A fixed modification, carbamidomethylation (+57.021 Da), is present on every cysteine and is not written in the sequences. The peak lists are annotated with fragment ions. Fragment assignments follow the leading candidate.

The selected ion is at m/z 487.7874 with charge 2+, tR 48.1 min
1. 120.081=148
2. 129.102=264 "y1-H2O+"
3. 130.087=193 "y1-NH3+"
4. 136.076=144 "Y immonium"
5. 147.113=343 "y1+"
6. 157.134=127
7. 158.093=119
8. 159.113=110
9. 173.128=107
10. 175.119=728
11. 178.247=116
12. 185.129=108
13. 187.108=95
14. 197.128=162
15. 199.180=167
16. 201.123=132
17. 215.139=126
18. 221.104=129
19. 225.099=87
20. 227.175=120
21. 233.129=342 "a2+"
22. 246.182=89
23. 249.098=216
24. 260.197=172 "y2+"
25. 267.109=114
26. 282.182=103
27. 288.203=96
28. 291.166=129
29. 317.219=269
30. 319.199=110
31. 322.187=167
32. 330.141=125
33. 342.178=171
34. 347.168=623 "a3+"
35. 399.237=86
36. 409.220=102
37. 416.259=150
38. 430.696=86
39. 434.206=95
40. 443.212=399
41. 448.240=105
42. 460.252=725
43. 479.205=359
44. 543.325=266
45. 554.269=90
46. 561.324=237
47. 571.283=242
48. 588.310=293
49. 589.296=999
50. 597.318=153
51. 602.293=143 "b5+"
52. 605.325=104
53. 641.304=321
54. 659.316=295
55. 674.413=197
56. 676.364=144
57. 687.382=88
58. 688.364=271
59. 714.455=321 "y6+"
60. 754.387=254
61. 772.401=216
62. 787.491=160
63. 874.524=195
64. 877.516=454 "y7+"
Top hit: PYNNLLLK
Probability correct: 75%
Close rivals: none

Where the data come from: This one is from Moorella thermoacetica ATCC 39073. The sample: strain: ATCC 39073. Peptides were produced with trypsin as the protease. The instrument in this experiment was Orbitrap Fusion Lumos; ions were fragmented by HCD.